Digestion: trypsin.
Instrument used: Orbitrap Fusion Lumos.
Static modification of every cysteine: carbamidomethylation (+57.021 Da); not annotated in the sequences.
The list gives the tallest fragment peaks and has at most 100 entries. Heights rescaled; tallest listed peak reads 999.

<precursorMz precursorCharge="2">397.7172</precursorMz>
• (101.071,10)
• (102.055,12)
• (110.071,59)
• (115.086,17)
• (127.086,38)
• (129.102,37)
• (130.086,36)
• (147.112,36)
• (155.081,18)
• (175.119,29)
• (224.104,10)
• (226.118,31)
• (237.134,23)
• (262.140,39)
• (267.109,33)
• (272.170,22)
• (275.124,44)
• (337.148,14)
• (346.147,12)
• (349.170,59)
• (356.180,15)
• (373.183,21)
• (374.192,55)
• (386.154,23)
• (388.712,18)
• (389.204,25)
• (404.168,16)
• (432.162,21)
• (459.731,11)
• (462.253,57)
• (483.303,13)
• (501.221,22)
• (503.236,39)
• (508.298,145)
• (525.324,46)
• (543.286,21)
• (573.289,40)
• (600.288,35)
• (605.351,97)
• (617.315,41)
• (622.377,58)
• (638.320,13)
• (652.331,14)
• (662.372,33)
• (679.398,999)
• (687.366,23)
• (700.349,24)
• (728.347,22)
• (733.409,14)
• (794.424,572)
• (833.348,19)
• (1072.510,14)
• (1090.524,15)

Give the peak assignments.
{"y1 +R": 175.119, "y2 +P": 272.170, "y4 +PR": 525.324, "y5 +P": 622.377, "y6 +G": 679.398, "y4-NH3": 508.298, "y5-NH3": 605.351, "y6-NH3": 662.372, "parent-H2O^2": 388.712, "parent-NH3^2": 389.204, "parent": 794.424, "internal GP-CO": 127.086, "internal GP": 155.081}

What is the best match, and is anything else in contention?
DGPPRPR
Assignment confidence: 99%
Alternatives: none

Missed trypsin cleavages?
There are none.

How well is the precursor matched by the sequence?
Calculated m/z: 397.7170; error: +0.5 ppm.

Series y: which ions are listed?
y1, y2, y4, y5 and y6.

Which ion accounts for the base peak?
Assignment for m/z 679.398: y6, i.e. the last 6 residues (GPPRPR), charge 1+.